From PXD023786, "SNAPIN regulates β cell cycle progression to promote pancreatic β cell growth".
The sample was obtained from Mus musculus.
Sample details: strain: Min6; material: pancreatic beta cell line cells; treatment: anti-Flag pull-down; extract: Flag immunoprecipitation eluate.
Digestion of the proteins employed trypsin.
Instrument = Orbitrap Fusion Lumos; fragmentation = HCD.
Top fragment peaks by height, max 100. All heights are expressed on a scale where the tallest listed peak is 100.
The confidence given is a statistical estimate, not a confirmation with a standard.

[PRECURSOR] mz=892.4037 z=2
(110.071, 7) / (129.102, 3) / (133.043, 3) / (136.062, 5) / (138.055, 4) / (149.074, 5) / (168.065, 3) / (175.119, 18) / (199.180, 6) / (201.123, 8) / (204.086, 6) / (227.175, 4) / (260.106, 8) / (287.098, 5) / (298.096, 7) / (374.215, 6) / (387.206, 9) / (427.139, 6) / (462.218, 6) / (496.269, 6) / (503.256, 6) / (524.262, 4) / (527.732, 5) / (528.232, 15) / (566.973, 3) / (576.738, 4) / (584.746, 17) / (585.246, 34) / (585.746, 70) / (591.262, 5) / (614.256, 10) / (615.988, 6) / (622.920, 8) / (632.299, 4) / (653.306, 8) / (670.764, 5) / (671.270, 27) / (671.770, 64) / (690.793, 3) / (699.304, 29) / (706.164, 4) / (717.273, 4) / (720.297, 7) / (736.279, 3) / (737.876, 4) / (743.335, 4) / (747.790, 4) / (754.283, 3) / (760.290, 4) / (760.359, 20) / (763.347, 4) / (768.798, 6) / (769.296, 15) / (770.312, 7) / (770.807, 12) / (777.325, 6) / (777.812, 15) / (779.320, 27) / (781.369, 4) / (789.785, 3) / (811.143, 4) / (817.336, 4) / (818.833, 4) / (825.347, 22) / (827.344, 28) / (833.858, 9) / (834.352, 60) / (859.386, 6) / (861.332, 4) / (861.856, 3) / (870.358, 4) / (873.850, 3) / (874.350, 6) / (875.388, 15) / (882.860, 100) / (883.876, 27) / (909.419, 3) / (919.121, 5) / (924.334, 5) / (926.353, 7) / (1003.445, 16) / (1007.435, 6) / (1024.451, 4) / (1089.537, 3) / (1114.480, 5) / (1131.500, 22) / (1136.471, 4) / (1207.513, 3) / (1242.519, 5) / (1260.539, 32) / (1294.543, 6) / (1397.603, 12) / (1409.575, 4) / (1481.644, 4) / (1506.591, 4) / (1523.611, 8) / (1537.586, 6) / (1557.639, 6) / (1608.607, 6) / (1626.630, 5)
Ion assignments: Imm-H = 110.071, Imm-C(cam) = 133.043, y1 = 175.119, a2 = 199.180, b2 = 227.175, y3 = 374.215, b3 = 387.206, C[Carbamidomethyl]HE internal = 427.139, a4 = 496.269, y4 = 503.256, b4 = 524.262, y5 = 632.299, b5 = 653.306, y11-17^2 = 690.793, y11^2 = 699.304, y6-17 = 743.335, y6 = 760.359, b6-18 = 763.347, y12-18^2 = 770.312, y12-17^2 = 770.807, y12^2 = 779.320, b6 = 781.369, y13-17^2 = 827.344, y7 = 875.388, b7 = 909.419, y8 = 1003.445, b8-17 = 1007.435, b8 = 1024.451, y9-17 = 1114.480, y9 = 1131.500, y10-18 = 1242.519, y10 = 1260.539, y11 = 1397.603, b12 = 1481.644, y12 = 1557.639
Best candidate: ILC[Carbamidomethyl]HEQQDQEEAQR (99%)
PTMs: carbamidomethylation on C3; Formula: C71H114N24O28S; Explained intensity: 33%; Backbone bonds with an ion: 12 of 13; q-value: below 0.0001; Neutral mass: 1782.793 Da